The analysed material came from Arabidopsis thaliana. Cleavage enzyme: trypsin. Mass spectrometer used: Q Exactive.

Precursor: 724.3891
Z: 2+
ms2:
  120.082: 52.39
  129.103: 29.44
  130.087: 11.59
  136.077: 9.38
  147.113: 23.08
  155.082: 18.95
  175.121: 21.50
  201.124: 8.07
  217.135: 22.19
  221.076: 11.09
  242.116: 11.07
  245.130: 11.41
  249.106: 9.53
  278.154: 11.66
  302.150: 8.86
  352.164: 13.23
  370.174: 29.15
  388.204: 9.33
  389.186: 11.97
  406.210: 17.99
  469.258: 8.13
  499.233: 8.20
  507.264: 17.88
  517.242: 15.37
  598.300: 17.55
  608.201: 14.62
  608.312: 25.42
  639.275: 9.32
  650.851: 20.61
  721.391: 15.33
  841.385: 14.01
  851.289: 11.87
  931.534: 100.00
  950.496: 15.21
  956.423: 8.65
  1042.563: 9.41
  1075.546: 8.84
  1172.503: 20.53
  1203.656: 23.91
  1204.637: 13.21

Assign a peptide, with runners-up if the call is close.
FPGSQPLLTTQMK - confident, 99%

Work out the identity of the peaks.
120.082 F immonium, 129.103 y1-H2O, 130.087 y1-NH3, 147.113 y1, 155.082 internal PG, 217.135 a2, 242.116 internal PGS, 245.130 b2, 278.154 y2, 302.150 b3, 370.174 internal PGSQ, 388.204 y3-H2O, 389.186 b4, 406.210 y3, 499.233 b5-H2O, 507.264 y4, 517.242 b5, 608.312 y5, 650.851 y12^2+, 721.391 y6, 931.534 y8, 1042.563 b10, 1203.656 y11